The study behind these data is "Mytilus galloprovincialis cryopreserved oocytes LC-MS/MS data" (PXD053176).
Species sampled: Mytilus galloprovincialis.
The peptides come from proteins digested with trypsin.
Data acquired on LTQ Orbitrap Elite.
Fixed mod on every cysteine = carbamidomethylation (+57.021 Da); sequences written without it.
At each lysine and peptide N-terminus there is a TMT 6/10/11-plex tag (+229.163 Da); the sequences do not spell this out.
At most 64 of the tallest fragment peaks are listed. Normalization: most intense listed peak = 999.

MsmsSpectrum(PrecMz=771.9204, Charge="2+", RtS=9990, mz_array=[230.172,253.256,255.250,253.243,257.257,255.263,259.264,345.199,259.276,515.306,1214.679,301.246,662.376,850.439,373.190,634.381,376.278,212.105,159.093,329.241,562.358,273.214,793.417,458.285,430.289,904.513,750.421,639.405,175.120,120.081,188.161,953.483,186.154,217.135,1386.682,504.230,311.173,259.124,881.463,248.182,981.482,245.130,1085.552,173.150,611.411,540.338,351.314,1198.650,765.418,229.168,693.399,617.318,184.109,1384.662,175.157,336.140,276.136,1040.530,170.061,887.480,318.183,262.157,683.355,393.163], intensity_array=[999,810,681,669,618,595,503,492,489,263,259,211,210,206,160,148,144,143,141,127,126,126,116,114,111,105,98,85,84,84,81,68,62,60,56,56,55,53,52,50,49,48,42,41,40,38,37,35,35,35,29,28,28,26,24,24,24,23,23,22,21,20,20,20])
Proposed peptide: DLGFMGMWK
Estimated probability: 0.99
Calculated mass: 1541.8140 Da | Precursor error: +7.9 ppm | Intensity explained: 35% | Backbone bonds with an ion: 8 of 8 | Source protein: Solute carrier family 25 (Mitochondrial phosphate transporter), member 3 (MGAL_10B006256, A0A8B6FIW7) | Location: 331-339 | Neutral mass: 1541.826 Da
Fragment annotation: [(230.172, "cleaved tag"), (345.199, "b1"), (515.306, "b3"), (662.376, "b4"), (850.439, "b6"), (634.381, "a4"), (376.278, "y1"), (159.093, "Imm-W"), (562.358, "y2"), (793.417, "b5"), (458.285, "b2"), (430.289, "a2"), (750.421, "y4"), (120.081, "Imm-F"), (953.483, "a7"), (881.463, "y5"), (981.482, "b7"), (1085.552, "y7"), (1198.650, "y8"), (765.418, "a5"), (693.399, "y3"), (336.140, "internal GFM"), (318.183, "internal LGF"), (393.163, "internal GFMG")]
Probably co-isolated: VPNVPFQMLLR, 2+, precursor 771.96. Ions: y1 175.120, b3 540.338, b4 639.405, y7 904.513, y10 1214.679